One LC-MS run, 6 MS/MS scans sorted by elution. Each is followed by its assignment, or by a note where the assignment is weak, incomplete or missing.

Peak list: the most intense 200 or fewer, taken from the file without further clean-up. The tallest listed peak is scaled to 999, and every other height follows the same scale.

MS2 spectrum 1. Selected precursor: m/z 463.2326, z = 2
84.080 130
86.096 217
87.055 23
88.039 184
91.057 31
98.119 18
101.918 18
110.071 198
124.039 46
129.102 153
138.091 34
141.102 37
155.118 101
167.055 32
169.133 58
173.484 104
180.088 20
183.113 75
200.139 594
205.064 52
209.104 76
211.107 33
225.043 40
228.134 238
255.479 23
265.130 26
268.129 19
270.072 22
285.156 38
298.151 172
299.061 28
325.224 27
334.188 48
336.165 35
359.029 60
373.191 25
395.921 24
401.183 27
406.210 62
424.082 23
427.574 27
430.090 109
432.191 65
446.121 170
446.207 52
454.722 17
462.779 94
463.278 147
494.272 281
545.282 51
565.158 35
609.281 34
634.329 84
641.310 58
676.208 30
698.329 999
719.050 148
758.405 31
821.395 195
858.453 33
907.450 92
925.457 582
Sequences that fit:
* NLGM(ox)PVHAA (confidence 95%)
Peak assignments:
ion	m/z
y7	698.329
a2	200.139
precursor	925.457
y5	494.272
b2	228.134
immonium L/I	86.096
immonium H	110.071
y3	298.151
y7-CH4SO	634.329
internal HA	209.104
b4	432.191
y8++	406.210
y6	641.310
internal GM(ox)	205.064
internal PVH	334.188
b3	285.156
b2-NH3	211.107
internal GM(ox)PV	401.183
a1	87.055
b3-NH3	268.129
precursor-NH3++	454.722

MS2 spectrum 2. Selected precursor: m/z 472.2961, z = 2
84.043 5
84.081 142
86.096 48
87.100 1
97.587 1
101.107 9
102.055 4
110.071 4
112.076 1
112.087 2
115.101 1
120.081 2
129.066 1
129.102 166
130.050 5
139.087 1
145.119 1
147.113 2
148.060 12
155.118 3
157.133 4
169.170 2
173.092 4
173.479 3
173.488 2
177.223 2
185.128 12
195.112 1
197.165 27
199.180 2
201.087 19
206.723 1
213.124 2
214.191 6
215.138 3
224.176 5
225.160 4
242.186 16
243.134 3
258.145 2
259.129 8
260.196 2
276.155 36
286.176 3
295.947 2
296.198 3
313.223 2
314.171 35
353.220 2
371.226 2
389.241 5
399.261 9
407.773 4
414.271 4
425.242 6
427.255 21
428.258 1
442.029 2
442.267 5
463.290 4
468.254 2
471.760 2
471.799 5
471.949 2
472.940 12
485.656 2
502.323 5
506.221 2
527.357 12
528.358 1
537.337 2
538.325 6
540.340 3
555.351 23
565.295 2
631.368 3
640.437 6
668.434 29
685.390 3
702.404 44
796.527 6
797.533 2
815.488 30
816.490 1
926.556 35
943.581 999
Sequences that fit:
* KLAELLKE (confidence 40%)
* KIAEIIKE (confidence 40%)
I/L variants: identical fragment masses.
Peak assignments for the first candidate:
ion	m/z
precursor	943.581
immonium K-NH3	84.081
immonium L/I	86.096
y6	702.404
y2	276.155
y7	815.488
b6	668.434
b5	555.351
b2	242.186
a5	527.357
y1	148.060
a1	101.107
y2-NH3	259.129
a6	640.437
b7	796.527
a2	214.191
b5-NH3	538.325
b4-NH3	425.242
y4	502.323
b2-H2O	224.176
y3	389.241
immonium E-H2O	84.043
b4	442.267
y1-H2O	130.050
b2-NH3	225.160
immonium E	102.055
a4	414.271
precursor-H2O++	463.290
y5	631.368
b3-NH3	296.198
b5-H2O	537.337
y2-H2O	258.145
b7 isotope	797.533
y3-H2O	371.226
b3	313.223
b4-NH3++	213.124
y7 isotope	816.490
a5 isotope	528.358
immonium L/I isotope	87.100

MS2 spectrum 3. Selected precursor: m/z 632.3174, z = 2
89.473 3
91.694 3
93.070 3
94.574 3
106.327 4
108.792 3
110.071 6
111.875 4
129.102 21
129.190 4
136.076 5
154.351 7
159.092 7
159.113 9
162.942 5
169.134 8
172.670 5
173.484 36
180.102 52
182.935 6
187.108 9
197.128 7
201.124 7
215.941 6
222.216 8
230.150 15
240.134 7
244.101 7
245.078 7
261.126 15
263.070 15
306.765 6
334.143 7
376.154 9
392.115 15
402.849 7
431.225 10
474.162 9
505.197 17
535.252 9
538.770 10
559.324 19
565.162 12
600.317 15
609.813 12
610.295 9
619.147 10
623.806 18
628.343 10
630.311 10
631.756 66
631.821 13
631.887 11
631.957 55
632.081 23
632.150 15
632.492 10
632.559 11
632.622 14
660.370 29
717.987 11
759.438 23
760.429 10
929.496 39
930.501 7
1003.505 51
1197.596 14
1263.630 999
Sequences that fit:
* LM(ox)DEVTKQGNI (confidence 90%)
Peak assignments:
ion	m/z
precursor	1263.630
y9	1003.505
y6	660.370
y7	759.438
y5	559.324
precursor-NH3++	623.806
b4	505.197
precursor-CH4SO++	600.317
b2	261.126
y4	431.225
b3	376.154
b2-CH4SO	197.128

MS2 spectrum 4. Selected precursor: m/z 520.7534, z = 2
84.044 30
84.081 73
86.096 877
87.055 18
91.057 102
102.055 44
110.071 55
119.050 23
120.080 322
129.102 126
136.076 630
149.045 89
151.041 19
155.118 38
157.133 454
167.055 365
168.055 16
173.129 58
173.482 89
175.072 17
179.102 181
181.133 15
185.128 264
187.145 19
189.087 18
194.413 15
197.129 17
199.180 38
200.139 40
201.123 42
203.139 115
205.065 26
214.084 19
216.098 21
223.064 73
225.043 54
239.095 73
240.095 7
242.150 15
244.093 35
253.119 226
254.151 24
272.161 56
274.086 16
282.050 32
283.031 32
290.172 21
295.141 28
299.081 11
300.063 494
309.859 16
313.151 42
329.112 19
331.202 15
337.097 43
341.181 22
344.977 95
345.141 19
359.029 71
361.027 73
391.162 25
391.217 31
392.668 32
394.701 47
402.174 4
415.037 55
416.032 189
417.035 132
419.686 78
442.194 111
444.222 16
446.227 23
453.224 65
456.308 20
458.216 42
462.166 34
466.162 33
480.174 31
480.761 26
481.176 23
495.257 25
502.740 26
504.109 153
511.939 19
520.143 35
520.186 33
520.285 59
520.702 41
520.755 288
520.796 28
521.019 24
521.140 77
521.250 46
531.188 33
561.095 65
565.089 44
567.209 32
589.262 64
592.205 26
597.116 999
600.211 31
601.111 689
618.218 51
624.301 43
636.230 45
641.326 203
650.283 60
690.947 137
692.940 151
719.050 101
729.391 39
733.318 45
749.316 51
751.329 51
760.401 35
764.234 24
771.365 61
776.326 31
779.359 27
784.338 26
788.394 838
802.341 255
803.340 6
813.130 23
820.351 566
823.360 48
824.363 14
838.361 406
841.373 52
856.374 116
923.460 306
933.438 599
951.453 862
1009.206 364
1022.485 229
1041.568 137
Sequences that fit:
* ALSSSGM(ox)TSIA (confidence 95%)
Peak assignments:
ion	m/z
immonium L/I	86.096
b10	951.453
b10-H2O	933.438
b9-H2O	820.351
a2	157.133
b9	838.361
b2	185.128
y9	856.374
y2	203.139
b7	650.283
b3	272.161
b8	751.329
b8-H2O	733.318
y4	391.217
b3-H2O	254.151
b5	446.227
b4-H2O	341.181
y3	290.172

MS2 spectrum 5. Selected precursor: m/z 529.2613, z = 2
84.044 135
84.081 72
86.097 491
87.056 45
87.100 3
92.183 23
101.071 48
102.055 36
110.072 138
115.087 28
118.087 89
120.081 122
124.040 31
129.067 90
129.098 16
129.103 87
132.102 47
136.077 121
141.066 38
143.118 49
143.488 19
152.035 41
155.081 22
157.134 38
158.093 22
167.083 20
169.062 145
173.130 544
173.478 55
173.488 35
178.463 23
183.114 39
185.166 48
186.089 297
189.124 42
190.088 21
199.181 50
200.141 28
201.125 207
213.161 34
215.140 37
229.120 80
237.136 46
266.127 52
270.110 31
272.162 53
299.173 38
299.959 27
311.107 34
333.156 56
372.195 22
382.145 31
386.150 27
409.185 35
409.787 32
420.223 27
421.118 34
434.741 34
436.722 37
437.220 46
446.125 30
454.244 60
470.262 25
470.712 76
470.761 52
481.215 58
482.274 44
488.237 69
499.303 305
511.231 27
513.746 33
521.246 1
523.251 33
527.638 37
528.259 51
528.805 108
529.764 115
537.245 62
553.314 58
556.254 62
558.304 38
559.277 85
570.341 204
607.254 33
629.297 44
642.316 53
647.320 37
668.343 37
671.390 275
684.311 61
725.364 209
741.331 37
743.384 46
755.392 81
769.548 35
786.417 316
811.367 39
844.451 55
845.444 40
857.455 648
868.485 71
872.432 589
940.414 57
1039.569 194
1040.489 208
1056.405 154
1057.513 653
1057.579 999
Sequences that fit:
* GQFGDVHQGI (confidence 90%)
Peak assignments:
ion	m/z
precursor	1057.513
y8	872.432
immonium L/I	86.097
b2	186.089
y7	725.364
b2-NH3	169.062
immonium H	110.072
immonium Q-NH3	84.044
immonium F	120.081
y4	454.244
y5	553.314
b3	333.156
immonium Q	101.071
y1	132.102
y4-NH3	437.220
y2	189.124
y3-H2O	299.173
b7	741.331
y6	668.343
y8++	436.722
internal GDVH	409.185
a2	158.093
immonium L/I isotope	87.100
Probably mixed in: YM(ox)AVTTQEV (2+), giving y1 118.087, b2 311.107, b3 382.145, b4 481.215, b7 811.367, b8 940.414

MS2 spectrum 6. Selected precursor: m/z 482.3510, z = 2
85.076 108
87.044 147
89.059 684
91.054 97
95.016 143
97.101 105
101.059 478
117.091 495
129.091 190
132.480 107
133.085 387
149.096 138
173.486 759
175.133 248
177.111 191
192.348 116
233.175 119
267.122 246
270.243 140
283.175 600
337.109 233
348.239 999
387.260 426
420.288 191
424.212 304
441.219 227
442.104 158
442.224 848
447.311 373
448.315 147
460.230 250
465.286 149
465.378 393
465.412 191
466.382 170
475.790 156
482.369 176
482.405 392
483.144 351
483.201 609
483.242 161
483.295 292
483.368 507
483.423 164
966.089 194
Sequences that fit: not identified

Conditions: Organism of origin: Homo sapiens. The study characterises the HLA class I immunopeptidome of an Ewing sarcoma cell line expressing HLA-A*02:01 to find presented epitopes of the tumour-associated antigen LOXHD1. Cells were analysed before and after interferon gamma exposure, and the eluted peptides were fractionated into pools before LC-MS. Sample conditions: run type: fraction series; strain: SK-N-MC expressing HLA-A*02:01; material: cells; health: Ewing sarcoma; treatment: untreated; extract: HLA class I peptides (bb7.2 immunoprecipitation); fraction: 5. Protease digestion: not performed. The instrument in this experiment was Orbitrap Fusion.